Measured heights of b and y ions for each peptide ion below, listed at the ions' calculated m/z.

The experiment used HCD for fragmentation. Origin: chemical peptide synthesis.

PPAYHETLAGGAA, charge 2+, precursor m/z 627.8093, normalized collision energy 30
[
161.092,25 "y2";
218.114,7 "y3";
275.135,12 "y4";
346.172,8 "y5";
348.161,5 "b6++";
398.685,39 "b7++";
455.227,32 "b8++";
490.745,29 "b9++";
519.256,32 "b10++";
547.767,100 "b11++";
566.272,9 "b5";
583.285,21 "b12++";
695.315,9 "b6";
796.362,14 "b7";
909.446,19 "b8";
980.484,20 "b9";
1037.505,12 "b10";
1094.526,25 "b11"
]

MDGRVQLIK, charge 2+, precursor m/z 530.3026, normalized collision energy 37
[
147.113,69 "y1";
247.075,6 "b2";
260.197,22 "y2";
344.166,25 "b6++";
373.281,4 "y3";
400.708,5 "b7++";
407.269,31 "y7++";
460.197,10 "b4";
464.782,2 "y8++";
501.340,2 "y4";
559.266,8 "b5";
600.408,3 "y5";
687.324,78 "b6";
800.408,100 "b7";
813.531,8 "y7";
913.492,20 "b8";
928.557,14 "y8"
]

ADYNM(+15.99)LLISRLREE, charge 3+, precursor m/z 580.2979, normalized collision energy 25
[
148.060,2 "y1";
187.071,33 "b2";
350.135,6 "b3";
395.214,8 "y6++";
451.756,25 "y7++";
464.178,3 "b4";
508.298,18 "y8++";
546.288,2 "y4";
564.840,34 "y9++";
611.213,3 "b5";
638.358,44 "y10++";
695.380,100 "y11++";
776.911,97 "y12++";
834.425,36 "y13++"
]

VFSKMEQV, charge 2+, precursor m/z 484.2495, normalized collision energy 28
[
118.086,14 "y1";
246.145,7 "y2";
247.144,27 "b2";
361.681,2 "b6++";
375.187,2 "y3";
425.710,3 "b7++";
434.715,8 "y7++";
506.228,5 "y4";
593.312,3 "b5";
634.323,7 "y5";
721.355,100 "y6";
722.354,38 "b6";
850.413,16 "b7";
868.423,44 "y7"
]

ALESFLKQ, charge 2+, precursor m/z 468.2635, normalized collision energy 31
[
147.076,31 "y1";
185.128,85 "b2";
268.166,3 "y4++";
275.171,100 "y2";
314.171,9 "b3";
388.255,29 "y3";
535.324,19 "y4";
622.356,61 "y5";
751.398,77 "y6";
864.483,8 "y7"
]

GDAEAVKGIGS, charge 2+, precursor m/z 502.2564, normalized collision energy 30
[
106.050,21 "y1";
163.071,37 "y2";
173.056,22 "b2";
244.093,45 "b3";
333.177,5 "y4";
373.135,16 "b4";
444.173,10 "b5";
461.272,52 "y5";
543.241,9 "b6";
560.340,54 "y6";
631.377,100 "y7";
671.336,3 "b7";
728.357,16 "b8";
760.420,48 "y8";
831.457,11 "y9";
841.441,18 "b9"
]

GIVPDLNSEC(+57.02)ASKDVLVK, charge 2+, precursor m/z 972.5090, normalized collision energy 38
[
147.113,63 "y1";
171.113,100 "b2";
246.181,64 "y2";
270.181,23 "b3";
359.265,38 "y3";
458.334,39 "y4";
573.361,17 "y5";
618.319,6 "y11++";
675.340,5 "y12++";
701.456,14 "y6";
731.882,7 "y13++";
788.488,28 "y7";
837.922,24 "y15++";
859.525,30 "y8";
1019.555,33 "y9";
1148.598,18 "y10";
1235.630,28 "y11";
1349.673,21 "y12";
1462.757,4 "y13";
1674.837,19 "y15"
]

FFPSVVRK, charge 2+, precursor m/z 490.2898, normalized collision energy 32
[
147.113,2 "y1";
295.144,9 "b2";
343.221,100 "y6++";
402.282,5 "y3";
416.756,6 "y7++";
501.351,10 "y4";
588.383,28 "y5";
685.436,96 "y6";
832.504,2 "y7"
]

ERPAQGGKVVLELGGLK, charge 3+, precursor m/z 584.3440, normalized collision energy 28
[
147.113,12 "y1";
286.151,25 "b2";
412.722,12 "b8++";
462.257,100 "b9++";
487.324,25 "y5";
511.791,38 "b10++";
582.299,25 "b5";
616.366,38 "y6";
696.342,38 "b7";
729.451,75 "y7";
733.440,25 "y15++";
824.437,38 "b8";
828.519,100 "y8";
927.587,50 "y9"
]

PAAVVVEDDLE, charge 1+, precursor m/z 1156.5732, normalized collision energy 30
[
169.097,13 "b2";
240.134,58 "b3";
261.145,1 "y2";
339.203,100 "b4";
438.271,77 "b5";
537.340,19 "b6";
620.241,1 "y5";
666.382,7 "b7";
719.309,3 "y6";
781.409,5 "b8";
896.436,15 "b9";
1009.520,2 "b10"
]